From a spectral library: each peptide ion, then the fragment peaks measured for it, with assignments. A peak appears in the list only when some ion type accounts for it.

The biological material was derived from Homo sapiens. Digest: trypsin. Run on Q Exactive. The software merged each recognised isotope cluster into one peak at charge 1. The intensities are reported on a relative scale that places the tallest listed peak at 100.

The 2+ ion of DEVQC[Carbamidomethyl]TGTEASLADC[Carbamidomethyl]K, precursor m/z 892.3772
Ion at 129.103, int. 10 (y1-H2O+)
Ion at 217.082, int. 16 (a2+)
Ion at 228.135, int. 11 (internal-VQ)
Ion at 245.077, int. 100 (b2+)
Ion at 307.144, int. 37 (y2+)
Ion at 344.145, int. 33 (b3+)
Ion at 422.174, int. 10 (y3+)
Ion at 493.207, int. 27 (y4+)
Ion at 606.295, int. 10 (y5+)
Ion at 693.327, int. 27 (y6+)
Ion at 711.804, int. 9 (y13-H2O++)
Ion at 1051.474, int. 13 (y10+)
Ion at 1152.515, int. 10 (y11+)
Ion at 1312.559, int. 29 (y12+)
Reliability: 99%

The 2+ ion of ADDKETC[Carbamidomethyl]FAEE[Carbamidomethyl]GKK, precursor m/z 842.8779
Ion at 129.102, int. 45 (y1-H2O+)
Ion at 130.086, int. 3 (y1-NH3+)
Ion at 147.112, int. 7 (y1+)
Ion at 159.076, int. 3 (a2+)
Ion at 187.070, int. 1 (b2+)
Ion at 275.208, int. 1 (y2+)
Ion at 302.098, int. 2 (b3+)
Ion at 332.228, int. 8 (y3+)
Ion at 373.172, int. 2 (internal-DKE)
Ion at 430.195, int. 3 (b4+)
Ion at 518.294, int. 6 (y4+)
Ion at 541.224, int. 6 (b5-H2O+)
Ion at 559.235, int. 7 (b5+)
Ion at 647.330, int. 1 (y5+)
Ion at 660.281, int. 2 (b6+)
Ion at 718.385, int. 4 (y6+)
Ion at 740.846, int. 2 (y12-H2O++)
Ion at 741.340, int. 4 (y12-NH3++)
Ion at 833.878, int. 5 (p-H2O++)
Ion at 834.370, int. 10 (p-NH3++)
Ion at 865.444, int. 6 (y7+)
Ion at 1025.471, int. 9 (y8+)
Ion at 1126.515, int. 20 (y9+)
Ion at 1255.571, int. 10 (y10+)
Ion at 1383.655, int. 9 (y11+)
Ion at 1498.684, int. 14 (y12+)
Ion at 1684.750, int. 100 (p+)
Reliability: 85%

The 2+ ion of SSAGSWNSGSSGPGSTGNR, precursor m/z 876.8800
Ion at 129.066, int. 5 (internal-AG)
Ion at 145.060, int. 6 (internal-GS)
Ion at 157.060, int. 18 (b2-H2O+)
Ion at 159.091, int. 66 (immonium W)
Ion at 175.071, int. 20 (b2+)
Ion at 175.118, int. 27 (y1+)
Ion at 198.088, int. 6 (internal-SAG-H2O)
Ion at 216.098, int. 8 (internal-SAG)
Ion at 228.098, int. 23 (b3-H2O+)
Ion at 274.119, int. 7 (internal-SW)
Ion at 285.120, int. 7 (b4-H2O+)
Ion at 303.129, int. 11 (b4+)
Ion at 346.183, int. 27 (y3+)
Ion at 372.152, int. 22 (b5-H2O+)
Ion at 388.159, int. 8 (internal-SWN)
Ion at 390.161, int. 6 (b5+)
Ion at 447.232, int. 24 (y4+)
Ion at 534.261, int. 11 (y5+)
Ion at 558.231, int. 9 (b6-H2O+)
Ion at 688.336, int. 62 (y7+)
Ion at 745.362, int. 69 (y8+)
Ion at 832.390, int. 51 (y9+)
Ion at 919.420, int. 29 (y10+)
Ion at 976.446, int. 95 (y11+)
Ion at 1063.479, int. 84 (y12+)
Ion at 1160.488, int. 8 (y13-NH3+)
Ion at 1177.517, int. 100 (y13+)
Ion at 1363.599, int. 34 (y14+)
Reliability: 99%

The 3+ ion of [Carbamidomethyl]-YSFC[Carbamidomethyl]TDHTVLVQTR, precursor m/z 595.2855
Ion at 133.043, int. 10 (immonium C(cam))
Ion at 136.076, int. 22 (immonium Y)
Ion at 158.092, int. 1 (y1-NH3+)
Ion at 175.118, int. 7 (y1+)
Ion at 185.165, int. 4 (internal-VL-CO)
Ion at 193.097, int. 100 (a1+)
Ion at 207.113, int. 7 (internal-SF-CO)
Ion at 213.160, int. 3 (internal-VL)
Ion at 217.097, int. 4 (internal-SF-H2O)
Ion at 228.135, int. 1 (internal-VQ)
Ion at 235.108, int. 16 (internal-SF)
Ion at 239.116, int. 1 (internal-HT)
Ion at 253.093, int. 3 (internal-DH)
Ion at 276.166, int. 3 (y2+)
Ion at 280.130, int. 6 (a2+)
Ion at 290.114, int. 4 (b2-H2O+)
Ion at 308.125, int. 5 (b2+)
Ion at 377.115, int. 3 (internal-C[Carbamidomethyl]TD)
Ion at 404.225, int. 8 (y3+)
Ion at 503.293, int. 12 (y4+)
Ion at 576.311, int. 3 (y10-H2O++)
Ion at 616.378, int. 20 (y5+)
Ion at 715.447, int. 19 (y6+)
Ion at 816.490, int. 21 (y7+)
Ion at 935.540, int. 7 (y8-H2O+)
Ion at 953.552, int. 14 (y8+)
Ion at 1068.582, int. 5 (y9+)
Ion at 1169.629, int. 5 (y10+)
Ion at 1311.637, int. 8 (y11-H2O+)
Ion at 1329.654, int. 22 (y11+)
Ion at 1458.720, int. 7 (y12-H2O+)
Ion at 1476.723, int. 21 (y12+)
Ion at 1545.749, int. 10 (y13-H2O+)
Ion at 1563.754, int. 22 (y13+)
Reliability: 85%

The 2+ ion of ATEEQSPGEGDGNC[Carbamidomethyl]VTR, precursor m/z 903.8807
Ion at 155.081, int. 8 (b2-H2O+)
Ion at 173.092, int. 6 (b2+)
Ion at 241.082, int. 5 (internal-EE-H2O)
Ion at 259.091, int. 7 (internal-EE)
Ion at 284.124, int. 11 (b3-H2O+)
Ion at 302.134, int. 5 (b3+)
Ion at 369.141, int. 4 (internal-EEQ-H2O)
Ion at 387.151, int. 4 (internal-EEQ)
Ion at 413.167, int. 6 (b4-H2O+)
Ion at 431.178, int. 7 (b4+)
Ion at 581.251, int. 19 (y11++)
Ion at 628.253, int. 6 (b6-H2O+)
Ion at 706.326, int. 18 (y6+)
Ion at 878.377, int. 16 (y8+)
Ion at 911.368, int. 5 (b9-H2O+)
Ion at 1064.435, int. 8 (y10+)
Ion at 1161.498, int. 100 (y11+)
Ion at 1248.520, int. 35 (y12+)
Reliability: 99%